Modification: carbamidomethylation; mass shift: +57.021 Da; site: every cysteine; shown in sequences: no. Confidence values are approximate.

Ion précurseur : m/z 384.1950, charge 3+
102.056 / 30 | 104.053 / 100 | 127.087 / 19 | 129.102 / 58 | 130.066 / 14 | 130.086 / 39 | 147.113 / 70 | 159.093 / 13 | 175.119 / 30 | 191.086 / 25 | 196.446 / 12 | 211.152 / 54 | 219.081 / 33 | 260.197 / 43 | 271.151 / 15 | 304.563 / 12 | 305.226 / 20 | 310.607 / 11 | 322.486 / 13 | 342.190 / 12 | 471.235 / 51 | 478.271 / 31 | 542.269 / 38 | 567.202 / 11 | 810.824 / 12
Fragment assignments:
102.056: immonium E
104.053: immonium M
129.102: y1-H2O
130.086: y1-NH3
147.113: y1
191.086: int MS-CO
219.081: int MS
260.197: y2
271.151: b2
342.190: b3
471.235: b4
478.271: y4
542.269: b5
Candidate sequences:
1. NRAEAMSMLK (firm, 99%)
Elemental formula: C46H83N15O15S2 | Mass error: -0.2 ppm | Protein match: Peptide chain release factor 2 (prfB, A0AAE5ZBJ8) | Residues: 285-294 | Residues the ladder does not order: N1-R2, S7-M8

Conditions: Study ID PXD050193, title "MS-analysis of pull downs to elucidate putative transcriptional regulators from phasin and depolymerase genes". Biological source: Cupriavidus necator H16. The sample: strain: Re2058/pCB113 (derived from H16); material: promoter pull-down eluate from crude protein extract; medium: mineral salts medium with canola oil and urea; treatment: promoter DNA pull-down. The digest was prepared with trypsin. The instrument in this experiment was Q Exactive HF. Fragments with a clear isotope pattern were recalculated as singly charged ions.